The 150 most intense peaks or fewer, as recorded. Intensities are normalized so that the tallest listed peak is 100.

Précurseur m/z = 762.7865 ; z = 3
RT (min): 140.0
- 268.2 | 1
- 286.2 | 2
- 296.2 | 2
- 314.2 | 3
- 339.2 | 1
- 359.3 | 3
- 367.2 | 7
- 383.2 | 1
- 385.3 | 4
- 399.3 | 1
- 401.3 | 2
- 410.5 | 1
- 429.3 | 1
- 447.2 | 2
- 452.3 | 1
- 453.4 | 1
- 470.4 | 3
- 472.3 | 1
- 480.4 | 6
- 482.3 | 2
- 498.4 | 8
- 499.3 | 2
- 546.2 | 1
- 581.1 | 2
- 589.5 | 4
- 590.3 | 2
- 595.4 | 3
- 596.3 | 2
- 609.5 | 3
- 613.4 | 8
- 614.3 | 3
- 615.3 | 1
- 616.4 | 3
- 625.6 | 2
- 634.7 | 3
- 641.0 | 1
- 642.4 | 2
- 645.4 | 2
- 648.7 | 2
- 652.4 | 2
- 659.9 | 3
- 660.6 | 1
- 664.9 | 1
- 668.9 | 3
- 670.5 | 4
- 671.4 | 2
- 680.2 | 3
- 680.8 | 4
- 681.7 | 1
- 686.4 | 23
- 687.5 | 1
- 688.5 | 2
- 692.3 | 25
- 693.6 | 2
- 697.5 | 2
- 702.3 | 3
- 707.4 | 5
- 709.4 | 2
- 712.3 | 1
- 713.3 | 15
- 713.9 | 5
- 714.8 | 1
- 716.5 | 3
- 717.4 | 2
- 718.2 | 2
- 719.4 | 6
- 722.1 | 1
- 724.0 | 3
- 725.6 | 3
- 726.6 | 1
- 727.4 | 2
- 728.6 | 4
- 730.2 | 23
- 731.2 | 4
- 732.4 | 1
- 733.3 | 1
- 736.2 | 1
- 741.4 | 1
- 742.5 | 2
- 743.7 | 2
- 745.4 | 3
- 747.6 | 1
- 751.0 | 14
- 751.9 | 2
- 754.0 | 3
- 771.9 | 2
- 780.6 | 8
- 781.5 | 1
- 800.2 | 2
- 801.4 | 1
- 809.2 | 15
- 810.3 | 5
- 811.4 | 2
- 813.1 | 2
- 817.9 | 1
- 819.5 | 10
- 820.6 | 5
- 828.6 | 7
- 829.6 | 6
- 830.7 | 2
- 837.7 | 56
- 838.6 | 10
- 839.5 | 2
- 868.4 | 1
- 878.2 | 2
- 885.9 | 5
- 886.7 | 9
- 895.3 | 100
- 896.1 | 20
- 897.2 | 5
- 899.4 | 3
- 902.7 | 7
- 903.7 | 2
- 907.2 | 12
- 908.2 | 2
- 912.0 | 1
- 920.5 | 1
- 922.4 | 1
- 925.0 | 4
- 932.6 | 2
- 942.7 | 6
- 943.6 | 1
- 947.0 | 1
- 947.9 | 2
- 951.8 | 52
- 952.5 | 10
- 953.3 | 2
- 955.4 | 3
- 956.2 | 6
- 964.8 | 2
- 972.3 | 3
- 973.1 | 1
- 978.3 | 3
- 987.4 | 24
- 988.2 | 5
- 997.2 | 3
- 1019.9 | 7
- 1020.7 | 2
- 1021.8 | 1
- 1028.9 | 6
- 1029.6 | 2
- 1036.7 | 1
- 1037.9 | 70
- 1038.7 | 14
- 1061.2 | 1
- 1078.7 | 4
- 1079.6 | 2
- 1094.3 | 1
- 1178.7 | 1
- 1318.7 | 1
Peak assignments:
mz,ion
359.3,y3
609.5,y5
819.5,y7
589.5,y11++
730.2,y14++
780.6,y15++
809.2,y16++
837.7,y17++
895.3,y18++
951.8,y19++
987.4,y20++
1037.9,y21++
692.3,y21+++
314.2,b3
385.3,b4
498.4,b5
613.4,b6
670.5,b7
727.4,b8
296.2,b3-H2O
367.2,b4-H2O
595.4,b6-H2O
686.4,b21+++ or y21-H2O+++
499.3,b5 isotope
614.3,b6 isotope
671.4,b7 isotope
820.6,y7 isotope
Likeliest peptide: VLTALDGGTPALSASLPIHIKVL (0.99)
Calculated mass: 2285.3359 Da | Share of listed intensity explained: 55% | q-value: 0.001 | Taxon: Homo sapiens | Measured neutral mass: 2285.338 Da

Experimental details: Species of origin: Homo sapiens. Sample details: method: Orbitrap Fusion Lumos, chymotrypsin digest, CID. The proteins had been digested by chymotrypsin. Fragmentation was carried out by CID. Low-resolution MS/MS; allow 0.5 m/z on fragment masses.